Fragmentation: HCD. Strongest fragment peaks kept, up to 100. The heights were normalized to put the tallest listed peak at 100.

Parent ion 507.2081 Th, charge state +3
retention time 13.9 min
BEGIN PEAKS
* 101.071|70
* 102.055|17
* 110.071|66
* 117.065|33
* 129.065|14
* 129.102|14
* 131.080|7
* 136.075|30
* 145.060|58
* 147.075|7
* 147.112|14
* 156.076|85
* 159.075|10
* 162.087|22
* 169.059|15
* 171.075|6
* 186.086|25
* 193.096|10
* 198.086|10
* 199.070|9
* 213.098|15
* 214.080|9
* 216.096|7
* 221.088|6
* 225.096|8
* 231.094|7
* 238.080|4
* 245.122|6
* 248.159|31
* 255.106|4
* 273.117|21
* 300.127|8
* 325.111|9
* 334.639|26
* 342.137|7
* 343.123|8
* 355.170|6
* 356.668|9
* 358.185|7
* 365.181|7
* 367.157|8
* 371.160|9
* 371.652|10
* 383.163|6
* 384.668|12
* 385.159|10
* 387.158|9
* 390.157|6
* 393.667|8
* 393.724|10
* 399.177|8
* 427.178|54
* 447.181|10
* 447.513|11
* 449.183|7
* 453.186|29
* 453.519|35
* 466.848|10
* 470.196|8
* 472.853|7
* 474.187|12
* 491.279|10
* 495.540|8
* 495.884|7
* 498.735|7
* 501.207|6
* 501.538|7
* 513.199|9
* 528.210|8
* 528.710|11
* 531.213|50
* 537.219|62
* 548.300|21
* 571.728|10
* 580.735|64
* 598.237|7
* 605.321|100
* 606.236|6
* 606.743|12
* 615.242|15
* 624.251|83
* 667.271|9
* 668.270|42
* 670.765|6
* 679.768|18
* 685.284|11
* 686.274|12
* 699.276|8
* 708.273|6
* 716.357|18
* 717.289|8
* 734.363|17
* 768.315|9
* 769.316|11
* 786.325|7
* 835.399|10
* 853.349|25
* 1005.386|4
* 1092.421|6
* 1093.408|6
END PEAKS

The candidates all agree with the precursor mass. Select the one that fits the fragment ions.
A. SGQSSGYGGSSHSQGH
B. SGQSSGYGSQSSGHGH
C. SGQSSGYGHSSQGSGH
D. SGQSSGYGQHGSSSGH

Option D. Per candidate, the matched b and y ions number 12 for A, 11 for B, 12 for C and 16 for D.

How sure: 99%
Peak labels: immonium Q 101.071, immonium H 110.071, a2+ 117.065, immonium Y 136.075, b2+ 145.060, y1+ 156.076, internal GQ 186.086, internal QS-H2O 198.086, y2+ 213.098, internal QS 216.096, a3+ 245.122, b3-H2O+ 255.106, b3+ 273.117, y3+ 300.127, y7++ 334.639, b4-H2O+ 342.137, b4-NH3+ 343.123, y4+ 387.158, y8-NH3++ 390.157, y9++ 427.178, b5+ 447.181, y5+ 474.187, prec-H2O+++ 501.207, prec-H2O+++ isotope 501.538, y6-H2O+ 513.199, y11-H2O++ 528.210, y11-NH3++ 528.710, y6+ 531.213, y11++ 537.219, y12-H2O++ 571.728, y12++ 580.735, y13-H2O++ 615.242, y13++ 624.251, y7+ 668.270, y14-NH3++ 679.768, y15-NH3++ 708.273, y9+ 853.349